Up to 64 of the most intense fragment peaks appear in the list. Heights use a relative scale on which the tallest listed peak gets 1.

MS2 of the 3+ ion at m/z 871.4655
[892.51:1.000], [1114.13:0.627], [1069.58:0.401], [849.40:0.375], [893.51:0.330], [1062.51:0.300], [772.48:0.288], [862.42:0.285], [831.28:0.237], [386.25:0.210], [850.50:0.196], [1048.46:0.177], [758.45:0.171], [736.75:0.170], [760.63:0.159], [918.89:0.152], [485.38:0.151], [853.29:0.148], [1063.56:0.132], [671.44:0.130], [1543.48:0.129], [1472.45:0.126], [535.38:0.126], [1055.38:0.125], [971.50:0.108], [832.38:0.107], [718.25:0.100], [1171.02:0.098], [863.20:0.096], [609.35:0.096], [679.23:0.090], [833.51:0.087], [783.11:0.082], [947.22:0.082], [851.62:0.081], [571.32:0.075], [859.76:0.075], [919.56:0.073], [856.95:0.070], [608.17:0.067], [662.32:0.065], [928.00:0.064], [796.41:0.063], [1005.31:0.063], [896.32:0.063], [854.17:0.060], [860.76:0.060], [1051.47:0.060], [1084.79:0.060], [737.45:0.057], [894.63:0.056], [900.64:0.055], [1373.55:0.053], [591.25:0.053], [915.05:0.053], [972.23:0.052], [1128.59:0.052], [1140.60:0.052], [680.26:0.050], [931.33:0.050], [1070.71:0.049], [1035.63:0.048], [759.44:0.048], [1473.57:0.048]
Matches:
  IVISGDAQYTPDIVAPTLSWVNPR - fairly high
Modifications: none; Chemical formula: C119H186N30O36; Calculated mass: 2611.3646 Da; Explained intensity: 39%; Bonds covered: 10 of 23; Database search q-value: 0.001; Order taken from the database: I1-Q8, Y9-T10, P11-I13, P16-L18, P23-R24
Peak assignments: b21++ = 1114.13 | y9 = 1069.58 | b15++ = 772.48 | b17-H2O++ = 862.42 | y3 = 386.25 | b10 = 1048.46 | y6 = 758.45 | b14++ = 736.75 | y4 = 485.38 | y5 = 671.44 | y9++ = 535.38 | b19++ = 971.50 | b22++ = 1171.02 | y14++ = 783.11 | b18++ = 928.00 | y9-H2O = 1051.47 | b13 = 1373.55 | y16++ = 915.05 | b11-NH3 = 1128.59 | y10 = 1140.60 | y9 13C = 1070.71 | y6 13C = 759.44

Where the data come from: Species in the dataset: Bathymodiolus thermophilus and Bathymodiolus azoricus. Conditions of this sample: material: gill tissue. Enzyme used for proteolysis: trypsin. Low-resolution MS/MS; allow 0.5 m/z on fragment masses.